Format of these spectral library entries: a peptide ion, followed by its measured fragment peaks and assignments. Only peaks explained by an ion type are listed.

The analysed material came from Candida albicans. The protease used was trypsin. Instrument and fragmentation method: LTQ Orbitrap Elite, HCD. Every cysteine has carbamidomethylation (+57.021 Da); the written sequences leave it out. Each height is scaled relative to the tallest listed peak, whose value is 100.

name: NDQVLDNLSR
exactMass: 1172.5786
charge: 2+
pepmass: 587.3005
mz_array: [101.072,112.088,158.093,175.120,202.083,212.067,213.052,230.078,262.153,340.126,341.111,343.166,358.137,375.237,457.205,463.759,489.281,604.309,717.393,816.464,944.525]
intensity_array: [51,7,12,60,21,8,9,45,13,8,16,12,61,8,9,11,43,49,100,54,15]
assignment: ["Q immonium","R-NH3 immonium","y1-NH3","y1","a2","b2-H2O","b2-NH3","b2","y2","b3-H2O","b3-NH3","internal DQV","b3","y3","b4","y8-H2O++","y4","y5","y6","y7","y8"]
Conf.: secure, 99%

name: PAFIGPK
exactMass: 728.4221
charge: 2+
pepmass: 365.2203
mz_array: [101.108,120.082,129.103,130.087,141.103,147.114,169.098,226.156,227.139,244.167,298.157,301.189,316.167,414.274,561.344,632.380]
intensity_array: [8,100,79,40,43,76,11,30,8,94,10,24,5,5,10,17]
assignment: ["K immonium","F immonium","y1-H2O","y1-NH3","a2","y1","b2","y2-H2O","y2-NH3","y2","b3-H2O","y3","b3","y4","y5","y6"]
Conf.: secure, 99%